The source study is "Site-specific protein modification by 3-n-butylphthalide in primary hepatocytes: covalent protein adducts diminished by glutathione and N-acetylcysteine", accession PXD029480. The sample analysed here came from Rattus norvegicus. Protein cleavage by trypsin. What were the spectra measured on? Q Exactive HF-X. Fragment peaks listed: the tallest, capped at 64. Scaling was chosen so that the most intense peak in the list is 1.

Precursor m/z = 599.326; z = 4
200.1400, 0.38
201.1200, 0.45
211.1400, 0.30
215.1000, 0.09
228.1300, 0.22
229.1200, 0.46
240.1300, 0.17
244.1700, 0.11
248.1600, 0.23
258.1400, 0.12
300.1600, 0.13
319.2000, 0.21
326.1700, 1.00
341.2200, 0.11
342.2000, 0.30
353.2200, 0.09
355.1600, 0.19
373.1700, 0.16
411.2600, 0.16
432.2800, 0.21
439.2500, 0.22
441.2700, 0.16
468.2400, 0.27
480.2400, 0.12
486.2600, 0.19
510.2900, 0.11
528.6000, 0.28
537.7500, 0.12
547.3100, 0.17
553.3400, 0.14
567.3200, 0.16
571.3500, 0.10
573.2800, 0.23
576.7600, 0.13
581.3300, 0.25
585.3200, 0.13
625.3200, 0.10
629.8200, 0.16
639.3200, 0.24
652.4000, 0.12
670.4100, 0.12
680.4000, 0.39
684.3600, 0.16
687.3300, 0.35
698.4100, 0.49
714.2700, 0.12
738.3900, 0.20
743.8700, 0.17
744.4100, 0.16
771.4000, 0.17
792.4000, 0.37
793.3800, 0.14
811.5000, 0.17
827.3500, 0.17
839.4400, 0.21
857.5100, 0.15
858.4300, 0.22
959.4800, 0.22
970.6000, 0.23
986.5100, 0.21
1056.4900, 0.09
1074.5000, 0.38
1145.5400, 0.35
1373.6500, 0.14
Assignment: EKDILVLPLDLADTSSHDIATK, 0.99
PTMs: none; Elemental formula: C105H176N26O37; Theoretical neutral mass: 2393.2690 Da; Matched intensity: 65%; Cleavages seen: 18 of 21; Neutral mass: 2393.275 Da; Order not fixed by the main ion series: E1-K2, L5-V6, T21-K22
Ion assignments: 229.1200: int DI, 240.1300: b2-H2O, 248.1600: y2, 258.1400: b2, 319.2000: y3, 326.1700: int PLD, 342.2000: int DIL, 355.1600: b3-H2O, 373.1700: b3, 432.2800: y4, 441.2700: int DILV, 468.2400: b4-H2O, 480.2400: y9²⁺, 486.2600: b4, 510.2900: int PLDLA, 528.6000: y15³⁺, 537.7500: y10²⁺, 547.3100: y5, 573.2800: y11²⁺, 581.3300: b5-H2O, 625.3200: int PLDLAD, 629.8200: y12²⁺, 670.4100: a6, 680.4000: b6-H2O, 684.3600: y6, 687.3300: y13²⁺, 698.4100: b6, 743.8700: y14²⁺, 771.4000: y7, 792.4000: y15²⁺, 811.5000: b7, 858.4300: y8, 959.4800: y9, 1056.4900: y10-H2O, 1074.5000: y10, 1145.5400: y11, 1373.6500: y13